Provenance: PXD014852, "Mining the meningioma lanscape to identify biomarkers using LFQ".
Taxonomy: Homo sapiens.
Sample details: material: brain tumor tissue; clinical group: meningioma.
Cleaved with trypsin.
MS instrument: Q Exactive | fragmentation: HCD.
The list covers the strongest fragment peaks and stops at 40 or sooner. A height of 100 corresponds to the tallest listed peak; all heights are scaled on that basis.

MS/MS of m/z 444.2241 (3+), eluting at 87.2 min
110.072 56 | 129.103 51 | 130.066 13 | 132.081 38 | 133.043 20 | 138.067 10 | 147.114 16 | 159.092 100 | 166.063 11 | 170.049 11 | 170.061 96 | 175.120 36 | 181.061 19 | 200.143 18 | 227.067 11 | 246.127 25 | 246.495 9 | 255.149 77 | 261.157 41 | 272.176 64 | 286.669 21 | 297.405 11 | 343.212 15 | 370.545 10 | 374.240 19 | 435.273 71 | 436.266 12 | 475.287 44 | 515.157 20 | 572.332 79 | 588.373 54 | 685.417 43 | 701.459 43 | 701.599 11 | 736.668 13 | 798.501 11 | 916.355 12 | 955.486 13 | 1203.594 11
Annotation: 110.072 (immonium H), 133.043 (immonium C(cam)), 175.120 (y1+), 227.067 (b2-NH3+), 286.669 (y4++), 343.212 (y5++), 435.273 (y3+), 515.157 (b4-H2O+), 572.332 (y4+), 685.417 (y5+), 798.501 (y6+)
Plausible peptides:
1. QDEC(cam)ILHFLR (0.99)
Chemical formula: C58H91N17O17S; Mass error: +0.4 ppm; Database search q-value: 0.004; Neutral mass: 1329.650 Da